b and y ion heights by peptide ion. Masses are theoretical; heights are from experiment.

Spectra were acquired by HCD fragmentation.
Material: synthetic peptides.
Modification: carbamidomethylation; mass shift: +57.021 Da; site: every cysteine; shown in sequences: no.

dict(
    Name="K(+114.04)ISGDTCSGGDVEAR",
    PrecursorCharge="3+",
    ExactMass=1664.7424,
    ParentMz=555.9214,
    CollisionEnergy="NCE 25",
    mz=[175.119, 246.156, 352.172, 356.229, 358.682, 375.199, 395.688, 438.698, 443.261, 474.267, 475.703, 482.214, 510.724, 526.227, 589.294, 615.310, 646.315, 655.768, 703.337, 716.357, 790.369, 876.388, 950.400, 963.420, 1192.490],
    intensity=[4, 13, 3, 14, 16, 27, 16, 8, 5, 27, 20, 5, 4, 3, 22, 22, 55, 6, 96, 46, 100, 22, 7, 5, 3],
    annotation=["y(1)", "y(2)", "y(7)^2", "b(2)", "b(6)^2", "y(3)", "y(8)^2", "b(7)^2", "b(3)", "y(4)", "y(9)^2", "b(8)^2", "b(9)^2", "y(10)^2", "y(5)", "b(5)", "y(6)", "y(13)^2", "y(7)", "b(6)", "y(8)", "b(7)", "y(9)", "b(8)", "b(11)"]
)

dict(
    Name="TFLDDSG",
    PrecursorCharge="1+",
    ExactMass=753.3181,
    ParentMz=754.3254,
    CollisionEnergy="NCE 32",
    mz=[163.071, 249.123, 278.098, 362.207, 393.125, 477.234, 506.209, 592.261],
    intensity=[8, 100, 7, 8, 4, 7, 7, 3],
    annotation=["y(2)", "b(2)", "y(3)", "b(3)", "y(4)", "b(4)", "y(5)", "b(5)"]
)

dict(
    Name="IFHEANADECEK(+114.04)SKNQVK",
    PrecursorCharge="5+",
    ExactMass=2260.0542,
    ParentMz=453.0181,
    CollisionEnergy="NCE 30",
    mz=[147.113, 246.181, 261.160, 264.134, 352.208, 356.674, 392.193, 398.219, 412.212, 449.706, 473.277, 488.283, 514.228, 527.261, 537.799, 598.298, 617.814, 682.335, 703.410, 712.341, 739.849, 775.367, 783.378, 898.405],
    intensity=[56, 20, 6, 9, 25, 9, 9, 26, 12, 13, 52, 31, 14, 17, 62, 24, 100, 52, 50, 33, 48, 10, 21, 22],
    annotation=["y(1)", "y(2)", "b(2)", "b(4)^2", "y(6)^2", "b(6)^2", "b(7)^2", "b(3)", "y(9)^3", "b(8)^2", "y(7)^2", "y(4)", "b(9)^2", "b(4)", "y(8)^2", "b(5)", "y(9)^2", "y(10)^2", "y(6)", "b(6)", "y(11)^2", "y(12)^2", "b(7)", "b(8)"]
)

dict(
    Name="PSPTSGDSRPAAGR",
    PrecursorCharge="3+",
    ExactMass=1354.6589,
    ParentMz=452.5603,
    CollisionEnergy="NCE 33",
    mz=[175.119, 185.092, 232.140, 236.137, 303.178, 357.704, 374.215, 443.207, 471.267, 487.244, 537.768, 586.294, 629.810, 885.406],
    intensity=[18, 17, 8, 69, 29, 31, 56, 4, 100, 19, 26, 41, 15, 15],
    annotation=["y(1)", "b(2)", "y(2)", "y(5)^2", "y(3)", "y(7)^2", "y(4)", "b(9)^2", "y(5)", "y(10)^2", "y(11)^2", "y(12)^2", "y(13)^2", "b(9)"]
)

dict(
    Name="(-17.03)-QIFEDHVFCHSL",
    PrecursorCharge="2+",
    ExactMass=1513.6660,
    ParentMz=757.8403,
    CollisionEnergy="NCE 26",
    mz=[110.071, 132.102, 219.134, 225.123, 356.193, 372.192, 450.213, 501.234, 507.727, 516.224, 572.248, 580.247, 616.261, 645.782, 648.777, 663.292, 692.293, 753.320, 762.360, 852.389, 899.419, 999.457, 1014.446, 1143.489, 1159.488, 1290.557, 1296.547],
    intensity=[43, 2, 17, 2, 28, 11, 19, 2, 15, 23, 12, 4, 2, 27, 66, 41, 100, 42, 19, 37, 15, 23, 12, 5, 39, 2, 8],
    annotation=["immonium H", "y(1)", "y(2)", "b(2)", "y(3)", "b(3)", "y(7)^2", "b(4)", "y(8)^2", "y(4)", "y(9)^2", "b(9)^2", "b(5)", "y(10)^2", "b(10)^2", "y(5)", "b(11)^2", "b(6)", "y(6)", "b(7)", "y(7)", "b(8)", "y(8)", "y(9)", "b(9)", "y(10)", "b(10)"]
)

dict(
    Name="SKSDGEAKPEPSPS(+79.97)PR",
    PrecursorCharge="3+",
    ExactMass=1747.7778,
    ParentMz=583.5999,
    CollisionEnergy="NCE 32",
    mz=[175.119, 216.134, 272.172, 303.166, 360.657, 418.193, 450.725, 473.705, 515.246, 536.223, 537.753, 563.772, 573.271, 604.257, 607.288, 666.303, 675.294, 720.308, 723.817, 739.314, 767.333, 803.389, 831.380, 946.403, 1029.485],
    intensity=[6, 52, 100, 9, 10, 9, 3, 10, 13, 7, 3, 2, 4, 9, 3, 8, 21, 33, 5, 2, 45, 17, 3, 30, 8],
    annotation=["y(1)", "b(2)", "y(2)", "b(3)", "y(6)^2", "b(4)", "b(9)^2", "y(8)^2", "b(10)^2", "y(4)", "y(9)^2", "b(11)^2", "y(10)^2", "b(6)", "b(12)^2", "y(12)^2", "b(7)", "y(6)", "y(13)^2", "b(14)^2", "y(14)^2", "b(8)", "y(15)^2", "y(8)", "b(10)"]
)

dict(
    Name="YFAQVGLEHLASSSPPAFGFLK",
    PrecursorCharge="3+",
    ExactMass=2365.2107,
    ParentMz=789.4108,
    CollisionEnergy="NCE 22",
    mz=[311.139, 382.176, 438.753, 464.287, 482.269, 510.235, 523.259, 569.301, 579.801, 609.303, 615.319, 658.835, 666.325, 702.351, 729.891, 745.867, 779.445, 794.412, 850.954, 876.498, 879.465, 928.999, 963.530, 993.028, 1028.547, 1050.562, 1102.081, 1137.594, 1208.631, 1229.631, 1490.727],
    intensity=[39, 12, 38, 2, 3, 13, 3, 1, 5, 19, 17, 9, 2, 8, 4, 20, 14, 7, 5, 58, 67, 34, 13, 22, 100, 8, 6, 17, 7, 3, 8],
    annotation=["b(2)", "b(3)", "y(8)^2", "y(4)", "y(9)^2", "b(4)", "b(9)^2", "y(11)^2", "b(10)^2", "b(5)", "b(11)^2", "b(12)^2", "b(6)", "b(13)^2", "y(14)^2", "b(14)^2", "y(7)", "y(15)^2", "y(16)^2", "y(8)", "y(17)^2", "y(18)^2", "y(9)", "y(19)^2", "y(20)^2", "y(10)", "y(21)^2", "y(11)", "y(12)", "b(11)", "b(14)"]
)

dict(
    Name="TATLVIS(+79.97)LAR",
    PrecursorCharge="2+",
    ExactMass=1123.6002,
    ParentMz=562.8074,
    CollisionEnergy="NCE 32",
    mz=[173.092, 175.119, 246.156, 274.140, 359.240, 387.224, 476.765, 526.238, 639.323, 738.391, 851.475, 952.523],
    intensity=[100, 30, 14, 68, 24, 19, 8, 37, 26, 82, 34, 38],
    annotation=["b(2)", "y(1)", "y(2)", "b(3)", "y(3)", "b(4)", "y(8)^2", "y(4)", "y(5)", "y(6)", "y(7)", "y(8)"]
)

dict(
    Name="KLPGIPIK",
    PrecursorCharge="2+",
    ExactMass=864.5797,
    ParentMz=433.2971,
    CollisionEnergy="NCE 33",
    mz=[147.113, 242.186, 260.197, 312.708, 339.239, 357.250, 470.334, 509.345, 527.355, 606.397, 624.408, 737.492],
    intensity=[23, 11, 5, 22, 5, 100, 4, 7, 8, 3, 93, 7],
    annotation=["y(1)", "b(2)", "y(2)", "y(6)^2", "b(3)", "y(3)", "y(4)", "b(5)", "y(5)", "b(6)", "y(6)", "y(7)"]
)

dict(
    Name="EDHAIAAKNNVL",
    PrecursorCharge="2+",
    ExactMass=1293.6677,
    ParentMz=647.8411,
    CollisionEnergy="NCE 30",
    mz=[231.170, 382.136, 453.173, 525.806, 532.760, 566.257, 582.294, 587.351, 637.294, 658.388, 708.331, 729.425, 842.509, 913.547, 1064.512],
    intensity=[8, 68, 100, 37, 36, 68, 44, 20, 40, 22, 34, 49, 51, 25, 13],
    annotation=["y(2)", "b(3)", "b(4)", "y(10)^2", "b(10)^2", "b(5)", "b(11)^2", "y(5)", "b(6)", "y(6)", "b(7)", "y(7)", "y(8)", "y(9)", "b(10)"]
)

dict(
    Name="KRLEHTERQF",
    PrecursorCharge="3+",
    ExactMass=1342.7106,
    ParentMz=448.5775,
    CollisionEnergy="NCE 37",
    mz=[166.086, 285.203, 332.698, 450.246, 527.330, 579.289, 680.336],
    intensity=[14, 16, 44, 23, 35, 61, 100],
    annotation=["y(1)", "b(2)", "b(5)^2", "y(3)", "b(4)", "y(4)", "y(5)"]
)

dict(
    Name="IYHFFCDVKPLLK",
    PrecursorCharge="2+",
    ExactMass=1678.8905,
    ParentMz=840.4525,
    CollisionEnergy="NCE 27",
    mz=[147.113, 260.197, 414.214, 470.334, 561.282, 598.429, 633.849, 697.497, 702.379, 708.350, 710.858, 767.400, 783.911, 972.555, 1082.476, 1119.623, 1210.571, 1266.692, 1403.750],
    intensity=[5, 7, 55, 41, 16, 13, 9, 13, 100, 9, 6, 13, 19, 18, 21, 37, 15, 42, 7],
    annotation=["y(1)", "y(2)", "b(3)", "y(4)", "b(4)", "y(5)", "y(10)^2", "y(6)", "y(11)^2", "b(5)", "b(11)^2", "b(12)^2", "y(12)^2", "y(8)", "b(8)", "y(9)", "b(9)", "y(10)", "y(11)"]
)

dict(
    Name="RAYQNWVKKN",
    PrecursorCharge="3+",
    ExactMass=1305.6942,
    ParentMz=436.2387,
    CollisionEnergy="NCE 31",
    mz=[133.061, 228.146, 260.137, 261.156, 337.703, 389.251, 391.209, 488.319, 519.267, 575.804, 587.828, 633.310, 674.398, 788.441, 819.390, 918.458],
    intensity=[35, 18, 5, 42, 12, 42, 69, 60, 86, 5, 7, 100, 23, 7, 15, 11],
    annotation=["y(1)", "b(2)", "b(4)^2", "y(2)", "y(5)^2", "y(3)", "b(3)", "y(4)", "b(4)", "y(9)^2", "b(9)^2", "b(5)", "y(5)", "y(6)", "b(6)", "b(7)"]
)

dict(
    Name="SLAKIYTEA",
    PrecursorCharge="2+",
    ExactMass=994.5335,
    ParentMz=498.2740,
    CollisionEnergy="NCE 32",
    mz=[201.123, 219.098, 272.160, 320.145, 400.255, 483.209, 513.340, 676.403, 724.388, 777.451, 795.425, 906.493],
    intensity=[84, 16, 15, 11, 15, 13, 38, 31, 21, 39, 100, 10],
    annotation=["b(2)", "y(2)", "b(3)", "y(3)", "b(4)", "y(4)", "b(5)", "b(6)", "y(6)", "b(7)", "y(7)", "b(8)"]
)